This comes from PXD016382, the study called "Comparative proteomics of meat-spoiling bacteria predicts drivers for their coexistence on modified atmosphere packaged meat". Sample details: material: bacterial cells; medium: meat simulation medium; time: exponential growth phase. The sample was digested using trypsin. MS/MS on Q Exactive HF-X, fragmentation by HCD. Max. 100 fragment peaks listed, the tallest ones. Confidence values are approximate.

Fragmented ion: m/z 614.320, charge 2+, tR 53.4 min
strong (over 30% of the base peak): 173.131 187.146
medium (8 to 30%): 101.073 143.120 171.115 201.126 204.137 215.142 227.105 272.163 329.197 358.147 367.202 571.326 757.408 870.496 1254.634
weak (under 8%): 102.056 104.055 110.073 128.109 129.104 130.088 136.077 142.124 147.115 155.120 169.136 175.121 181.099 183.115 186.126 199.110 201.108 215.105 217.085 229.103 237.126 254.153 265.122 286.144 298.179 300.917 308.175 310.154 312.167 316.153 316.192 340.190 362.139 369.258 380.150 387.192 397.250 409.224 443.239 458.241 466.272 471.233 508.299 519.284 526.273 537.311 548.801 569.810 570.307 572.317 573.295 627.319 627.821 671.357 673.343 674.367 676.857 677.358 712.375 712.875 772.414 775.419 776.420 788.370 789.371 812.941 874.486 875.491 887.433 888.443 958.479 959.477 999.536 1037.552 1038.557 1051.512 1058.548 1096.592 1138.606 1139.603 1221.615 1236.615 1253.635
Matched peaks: y1 +R 175.121, y3 +PG 329.197, y4 +E 458.241, y5 +I 571.326, y6 +W 757.408, y7 +I 870.496, y8 +E 999.536, y9 +P 1096.592, y9^2 548.801, b2 +MP 229.103, b3 +E 358.147, b4 +I 471.233, a2 201.108, a4 443.239, Imm-E 102.056, Imm-M 104.055
Peptide: MPEIWIEPGR, confident
Mods: none | Formula: C56H86N14O15S | Calculated monoisotopic mass: 1226.6118 Da | Explained intensity: 19% | Backbone bonds with an ion: 8 of 9 | Neutral mass: 1226.625 Da | Order not shown by the fragments: P8-G9
Apparently also in the isolation window: TITVAVDTYVTHAVYGK, 3+, precursor 613.34. Ions: y1 147.115, y2 204.137, b2 215.142, b3 316.192, y3 367.202, y4 466.272, y5 537.311, y6 674.367, y7 775.419, y8 874.486, y9 1037.552, y10 1138.606, y11 1253.635